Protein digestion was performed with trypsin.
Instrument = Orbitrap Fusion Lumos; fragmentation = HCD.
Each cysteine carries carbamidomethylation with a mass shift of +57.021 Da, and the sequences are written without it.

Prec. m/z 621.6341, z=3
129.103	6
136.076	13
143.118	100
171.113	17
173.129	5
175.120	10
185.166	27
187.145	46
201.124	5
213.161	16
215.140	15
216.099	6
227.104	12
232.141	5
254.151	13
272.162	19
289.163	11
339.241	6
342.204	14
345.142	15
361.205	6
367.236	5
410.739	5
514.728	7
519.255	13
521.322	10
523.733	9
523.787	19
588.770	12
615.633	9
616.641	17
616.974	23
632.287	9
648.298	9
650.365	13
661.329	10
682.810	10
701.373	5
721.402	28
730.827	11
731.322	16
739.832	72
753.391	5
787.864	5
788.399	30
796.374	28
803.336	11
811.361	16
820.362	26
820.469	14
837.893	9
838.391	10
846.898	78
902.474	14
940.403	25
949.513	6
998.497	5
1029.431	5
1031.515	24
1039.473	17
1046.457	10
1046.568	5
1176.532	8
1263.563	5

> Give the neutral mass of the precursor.
Mass (neutral) 1861.880 Da, computed as (m/z − 1.00728) × 3.

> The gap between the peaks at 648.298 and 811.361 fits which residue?
The gap is 163.063, which matches tyrosine (Y), residue mass 163.063.

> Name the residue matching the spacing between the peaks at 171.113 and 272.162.
Gap: 101.049 | Match: threonine (T) | Residue mass: 101.048

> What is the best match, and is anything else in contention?
GITINTSHVEYETENR, probability 0.99

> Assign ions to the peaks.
[(136.076, "Imm-Y"), (143.118, "a(2)"), (171.113, "b(2)"), (175.120, "y(1)"), (187.145, "int(IT-28)"), (215.140, "int(IT)"), (216.099, "int(NT)"), (254.151, "b(3)-18"), (272.162, "b(3)"), (289.163, "y(2)"), (345.142, "int(TEN)"), (367.236, "b(4)-18"), (519.255, "y(4)"), (588.770, "y(9)(2+)"), (615.633, "parent-18(3+)"), (632.287, "y(10)(2+)"), (648.298, "y(5)"), (682.810, "y(11)(2+)"), (730.827, "y(12)-18(2+)"), (731.322, "y(12)-17(2+)"), (739.832, "y(12)(2+)"), (796.374, "y(13)(2+)"), (811.361, "y(6)"), (837.893, "y(14)-18(2+)"), (838.391, "y(14)-17(2+)"), (846.898, "y(14)(2+)"), (940.403, "y(7)"), (1039.473, "y(8)"), (1176.532, "y(9)"), (1263.563, "y(10)")]
Likely also present: LVEIQDNSIGR (2+), giving b(2) 213.161, y(2) 232.141, b(3) 342.204, y(6) 661.329, y(8) 902.474, y(9) 1031.515